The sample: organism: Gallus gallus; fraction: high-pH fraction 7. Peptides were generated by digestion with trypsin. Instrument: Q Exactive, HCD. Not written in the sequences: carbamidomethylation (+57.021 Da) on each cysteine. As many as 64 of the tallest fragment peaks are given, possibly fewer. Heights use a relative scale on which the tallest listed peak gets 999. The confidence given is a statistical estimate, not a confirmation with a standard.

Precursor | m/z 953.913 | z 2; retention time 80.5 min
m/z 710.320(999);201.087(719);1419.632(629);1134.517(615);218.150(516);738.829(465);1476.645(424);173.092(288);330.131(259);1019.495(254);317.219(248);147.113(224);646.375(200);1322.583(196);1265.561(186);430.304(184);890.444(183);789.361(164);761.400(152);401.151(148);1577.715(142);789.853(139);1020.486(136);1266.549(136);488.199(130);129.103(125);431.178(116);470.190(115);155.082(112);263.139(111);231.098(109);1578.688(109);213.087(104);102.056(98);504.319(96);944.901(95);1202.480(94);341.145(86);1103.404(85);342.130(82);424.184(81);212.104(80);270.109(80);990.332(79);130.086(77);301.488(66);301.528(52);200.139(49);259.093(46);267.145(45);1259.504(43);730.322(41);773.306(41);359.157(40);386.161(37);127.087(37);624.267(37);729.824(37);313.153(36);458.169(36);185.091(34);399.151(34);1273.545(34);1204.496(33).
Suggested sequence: AEETGPGMDEEDSELVAK
Estimated probability: 0.99
Not ruled out: none
Mods: none
Formula: C77H123N19O35S
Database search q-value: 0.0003
Protein match: Midasin (MDN1, A0A8V0XG49)
Position in protein: 4778-4795
Ions assigned: 102.056 immonium E, 127.087 int(GP-CO), 129.103 y1-H2O+, 130.086 y1-NH3+, 147.113 y1+, 155.082 int(GP), 173.092 a2+, 200.139 y2-H2O+, 201.087 b2+, 212.104 int(GPG), 213.087 int(ET-H2O), 218.150 y2+, 231.098 int(ET), 259.093 int(EE), 313.153 int(TGPG), 317.219 y3+, 330.131 b3+, 401.151 int(PGMD), 430.304 y4+, 431.178 b4+, 470.190 b5-H2O+, 488.199 b5+, 624.267 b7-H2O+, 646.375 y6+, 710.320 y13++, 729.824 y14-H2O++, 730.322 y14-NH3++, 738.829 y14++, 761.400 y7+, 773.306 b8+, 789.361 y15++, 890.444 y8+, 944.901 parent-H2O++, 1019.495 y9+, 1134.517 y10+, 1265.561 y11+, 1322.583 y12+, 1419.632 y13+, 1476.645 y14+, 1577.715 y15+